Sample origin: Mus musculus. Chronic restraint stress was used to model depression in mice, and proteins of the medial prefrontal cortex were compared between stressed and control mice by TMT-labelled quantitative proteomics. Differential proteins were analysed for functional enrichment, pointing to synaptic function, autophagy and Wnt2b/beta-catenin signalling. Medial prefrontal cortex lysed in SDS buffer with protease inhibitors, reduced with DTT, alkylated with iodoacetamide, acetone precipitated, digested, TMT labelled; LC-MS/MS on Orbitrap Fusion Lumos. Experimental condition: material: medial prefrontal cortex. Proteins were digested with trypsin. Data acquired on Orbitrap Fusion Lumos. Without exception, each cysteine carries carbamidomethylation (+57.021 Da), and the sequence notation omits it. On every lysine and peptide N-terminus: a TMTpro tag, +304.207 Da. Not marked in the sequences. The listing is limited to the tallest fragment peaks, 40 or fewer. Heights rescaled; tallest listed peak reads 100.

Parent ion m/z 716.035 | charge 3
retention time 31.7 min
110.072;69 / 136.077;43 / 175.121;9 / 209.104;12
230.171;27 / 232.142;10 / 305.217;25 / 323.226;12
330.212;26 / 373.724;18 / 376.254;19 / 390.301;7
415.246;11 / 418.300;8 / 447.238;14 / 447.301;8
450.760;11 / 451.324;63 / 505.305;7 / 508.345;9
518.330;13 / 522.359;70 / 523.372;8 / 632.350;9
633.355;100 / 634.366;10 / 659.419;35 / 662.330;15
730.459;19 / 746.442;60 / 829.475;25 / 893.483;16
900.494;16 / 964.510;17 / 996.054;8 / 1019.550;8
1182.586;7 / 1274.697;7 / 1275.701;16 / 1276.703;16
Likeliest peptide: AAADLM[Oxidation]AYCEAHAK (very high)
Theoretical neutral mass: 2145.0844 Da; Share of listed intensity explained: 70%; Taxon: Mus musculus; Observed mass: 2145.083 Da; Stretches of unproven order: Y8-E10
Peak annotations:
110.072;69 = imm H / 136.077;43 = imm Y / 175.121;9 = n/a / 209.104;12 = int. AH
230.171;27 = n/a / 232.142;10 = n/a / 305.217;25 = intact tag / 323.226;12 = n/a
330.212;26 = y3++ / 373.724;18 = n/a / 376.254;19 = b1+ / 390.301;7 = n/a
415.246;11 = n/a / 418.300;8 = n/a / 447.238;14 = n/a / 447.301;8 = n/a
450.760;11 = n/a / 451.324;63 = y1+ / 505.305;7 = n/a / 508.345;9 = n/a
518.330;13 = b3+ / 522.359;70 = y2+ / 523.372;8 = n/a / 632.350;9 = n/a
633.355;100 = b4+ / 634.366;10 = n/a / 659.419;35 = y3+ / 662.330;15 = n/a
730.459;19 = y4+ / 746.442;60 = b5+ / 829.475;25 = b6-CH4SO+ / 893.483;16 = b6+
900.494;16 = n/a / 964.510;17 = b7+ / 996.054;8 = n/a / 1019.550;8 = n/a
1182.586;7 = y7+ / 1274.697;7 = n/a / 1275.701;16 = n/a / 1276.703;16 = n/a